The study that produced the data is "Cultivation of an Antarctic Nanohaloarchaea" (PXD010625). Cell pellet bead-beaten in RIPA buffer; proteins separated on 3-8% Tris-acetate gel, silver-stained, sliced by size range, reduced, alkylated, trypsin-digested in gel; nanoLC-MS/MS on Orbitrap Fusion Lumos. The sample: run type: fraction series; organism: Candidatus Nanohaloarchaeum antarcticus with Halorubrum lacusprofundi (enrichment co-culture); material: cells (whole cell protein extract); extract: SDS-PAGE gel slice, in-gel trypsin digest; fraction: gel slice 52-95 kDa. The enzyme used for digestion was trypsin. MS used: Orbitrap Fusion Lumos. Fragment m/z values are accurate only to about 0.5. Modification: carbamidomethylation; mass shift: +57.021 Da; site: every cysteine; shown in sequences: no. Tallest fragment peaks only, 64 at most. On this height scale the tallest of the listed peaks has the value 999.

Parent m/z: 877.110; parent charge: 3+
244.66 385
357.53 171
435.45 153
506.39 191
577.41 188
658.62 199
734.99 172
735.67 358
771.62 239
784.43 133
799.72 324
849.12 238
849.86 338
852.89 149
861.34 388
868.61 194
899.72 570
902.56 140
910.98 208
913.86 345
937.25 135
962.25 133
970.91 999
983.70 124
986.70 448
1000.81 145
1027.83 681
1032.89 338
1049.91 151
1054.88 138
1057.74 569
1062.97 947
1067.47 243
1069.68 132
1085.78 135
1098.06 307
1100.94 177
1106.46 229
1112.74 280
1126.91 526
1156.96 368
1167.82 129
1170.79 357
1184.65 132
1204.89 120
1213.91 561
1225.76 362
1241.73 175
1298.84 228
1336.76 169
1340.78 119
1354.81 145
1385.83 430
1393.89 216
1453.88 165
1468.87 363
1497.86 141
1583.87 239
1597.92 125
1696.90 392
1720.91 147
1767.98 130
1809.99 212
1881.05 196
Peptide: DDFGAALNEVEPSAMREVLVELPK - 99%
Modified residues: none; Monoisotopic mass: 2628.3105 Da
Ion assignments:
y17²⁺: 970.91
y19²⁺: 1062.97
y10: 1213.91
y21²⁺: 1126.91
y15: 1696.90
y13: 1468.87
y16²⁺: 913.86
y14²⁺: 799.72
y20²⁺: 1098.06
y15²⁺: 849.12
b5: 506.39
b6: 577.41
y13²⁺: 734.99
y3: 357.53
b4: 435.45
y14: 1597.92